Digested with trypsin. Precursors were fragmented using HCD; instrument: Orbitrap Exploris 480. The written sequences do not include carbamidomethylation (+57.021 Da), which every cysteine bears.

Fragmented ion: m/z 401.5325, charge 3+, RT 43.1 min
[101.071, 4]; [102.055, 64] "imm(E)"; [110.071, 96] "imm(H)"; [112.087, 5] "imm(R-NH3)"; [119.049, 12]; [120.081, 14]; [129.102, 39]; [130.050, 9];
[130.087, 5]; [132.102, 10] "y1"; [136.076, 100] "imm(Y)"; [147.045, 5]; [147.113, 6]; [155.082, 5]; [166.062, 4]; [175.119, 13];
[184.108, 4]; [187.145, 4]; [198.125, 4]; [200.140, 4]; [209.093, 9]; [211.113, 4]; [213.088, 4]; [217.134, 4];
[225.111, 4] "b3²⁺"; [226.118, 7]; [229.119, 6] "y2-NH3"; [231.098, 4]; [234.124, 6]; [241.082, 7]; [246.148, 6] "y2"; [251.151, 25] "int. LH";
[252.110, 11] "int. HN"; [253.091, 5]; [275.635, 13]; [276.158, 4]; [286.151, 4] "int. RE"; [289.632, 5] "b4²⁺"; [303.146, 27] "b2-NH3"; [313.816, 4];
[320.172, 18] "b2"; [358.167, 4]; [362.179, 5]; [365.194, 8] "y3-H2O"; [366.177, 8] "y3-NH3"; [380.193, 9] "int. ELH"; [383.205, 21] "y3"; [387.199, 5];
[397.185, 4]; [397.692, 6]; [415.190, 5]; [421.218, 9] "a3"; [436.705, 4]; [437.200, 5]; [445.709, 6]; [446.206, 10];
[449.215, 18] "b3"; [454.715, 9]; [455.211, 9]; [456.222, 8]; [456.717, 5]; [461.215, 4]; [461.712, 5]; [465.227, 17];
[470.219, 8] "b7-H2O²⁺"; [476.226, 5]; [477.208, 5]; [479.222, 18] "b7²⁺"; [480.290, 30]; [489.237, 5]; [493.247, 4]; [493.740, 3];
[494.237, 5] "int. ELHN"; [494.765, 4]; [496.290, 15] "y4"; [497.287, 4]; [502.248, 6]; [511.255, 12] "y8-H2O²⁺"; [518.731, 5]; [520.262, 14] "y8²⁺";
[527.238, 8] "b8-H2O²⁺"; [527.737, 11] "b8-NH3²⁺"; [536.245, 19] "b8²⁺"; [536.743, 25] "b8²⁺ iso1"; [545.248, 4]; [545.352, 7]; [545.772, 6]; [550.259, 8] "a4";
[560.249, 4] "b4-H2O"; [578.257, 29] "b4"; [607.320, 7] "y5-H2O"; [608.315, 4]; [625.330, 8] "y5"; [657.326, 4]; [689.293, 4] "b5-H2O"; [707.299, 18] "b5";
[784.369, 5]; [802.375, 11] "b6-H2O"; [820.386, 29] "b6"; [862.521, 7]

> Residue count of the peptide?
9 residues in total.

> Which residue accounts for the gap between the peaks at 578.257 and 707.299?
The peaks are 129.042 apart, matching glutamate (E) with residue mass 129.043.

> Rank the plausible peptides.
YREEELHNL, confident

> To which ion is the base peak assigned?
The peak at m/z 136.076 comes from imm(Y), that is, the immonium ion of tyrosine.